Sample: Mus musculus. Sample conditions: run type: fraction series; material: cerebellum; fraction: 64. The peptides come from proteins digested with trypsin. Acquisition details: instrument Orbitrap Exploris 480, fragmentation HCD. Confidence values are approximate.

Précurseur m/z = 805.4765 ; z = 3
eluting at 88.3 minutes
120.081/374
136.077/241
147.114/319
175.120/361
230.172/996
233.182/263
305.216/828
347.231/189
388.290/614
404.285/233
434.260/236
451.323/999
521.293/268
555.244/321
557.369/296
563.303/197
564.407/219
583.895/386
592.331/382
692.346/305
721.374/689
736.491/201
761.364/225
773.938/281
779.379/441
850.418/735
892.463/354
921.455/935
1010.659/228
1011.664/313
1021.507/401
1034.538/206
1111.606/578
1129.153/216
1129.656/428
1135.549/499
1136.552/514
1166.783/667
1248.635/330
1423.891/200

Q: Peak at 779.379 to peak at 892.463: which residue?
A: gap=113.084; residue=leucine or isoleucine (L/I); residue mass=113.084

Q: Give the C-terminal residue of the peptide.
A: K (lysine).

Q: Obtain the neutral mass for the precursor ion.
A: The calculation (m/z − 1.00728) × 3 returns 2413.408 Da.

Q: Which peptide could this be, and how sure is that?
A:
* [TMTpro]-EEESLENIPSVK[TMTpro]K[TMTpro] - 0.99

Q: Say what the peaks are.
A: intact tag 305.22, b1 434.26, y1 451.32, b2 563.30, y5^2 583.90, b3 692.35, b4-18 761.36, b4 779.38, b5 892.46, b6 1021.51, b7 1135.55, b7+i 1136.55, y5 1166.78, b8 1248.64

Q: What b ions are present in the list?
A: b1, b2, b3, b4, b5, b6, b7 and b8.

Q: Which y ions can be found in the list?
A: y1 and y5.

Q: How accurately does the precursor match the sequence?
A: Theory gives m/z 805.4701; the error is then +7.9 ppm.